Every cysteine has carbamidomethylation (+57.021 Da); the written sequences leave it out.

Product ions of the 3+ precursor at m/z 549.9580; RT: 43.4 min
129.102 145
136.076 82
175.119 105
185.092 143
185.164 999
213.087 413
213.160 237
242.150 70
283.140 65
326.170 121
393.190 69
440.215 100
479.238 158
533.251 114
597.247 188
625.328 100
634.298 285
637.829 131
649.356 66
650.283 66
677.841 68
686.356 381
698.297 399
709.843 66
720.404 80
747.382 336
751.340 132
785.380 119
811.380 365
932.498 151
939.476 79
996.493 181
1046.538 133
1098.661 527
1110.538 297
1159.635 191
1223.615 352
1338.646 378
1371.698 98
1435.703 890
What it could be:
* VIPDLNGKLTGM(ox)SMR (0.90)
* VIPDLNGKLTGMSM(ox)R (0.05)
Localization is not certain.
PTMs: oxidation on M12 | Chemical formula: C69H122N20O22S2 | Matched intensity: 76% | Backbone bonds with an ion: 11 of 14 | Species: Sordaria macrospora | Observed mass: 1646.852 Da | Order taken from the database: V1-I2, G11-M12, S13-M14
Assigned peaks (first sequence):
175.119  y1
185.092  internal PD-CO
185.164  a2
213.087  internal PD
213.160  b2
326.170  internal IPD
393.190  y3
440.215  internal PDLN
479.238  y13+++
533.251  y5-CH4SO
597.247  y5
625.328  internal PDLNGK
634.298  y6-CH4SO
698.297  y6
709.843  y13-NH3++
747.382  y7-CH4SO
811.380  y7
932.498  y9-CH4SO
939.476  y8
996.493  y9
1046.538  y10-CH4SO
1110.538  y10
1223.615  y11
1338.646  y12
1371.698  y13-CH4SO
1435.703  y13

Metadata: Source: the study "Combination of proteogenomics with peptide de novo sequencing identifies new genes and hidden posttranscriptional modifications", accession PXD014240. Sample species: Sordaria macrospora. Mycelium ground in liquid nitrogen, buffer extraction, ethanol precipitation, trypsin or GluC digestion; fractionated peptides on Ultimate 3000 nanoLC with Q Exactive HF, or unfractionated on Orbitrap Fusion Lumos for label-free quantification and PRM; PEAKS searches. Sample details: strain: R19027 (wild type); genotype: wild type; genome: PRJNA391581; material: mycelium; time: 7 days; medium: BMM liquid medium; method: trypsin digestion, pH 8. The peptides result from digestion with trypsin.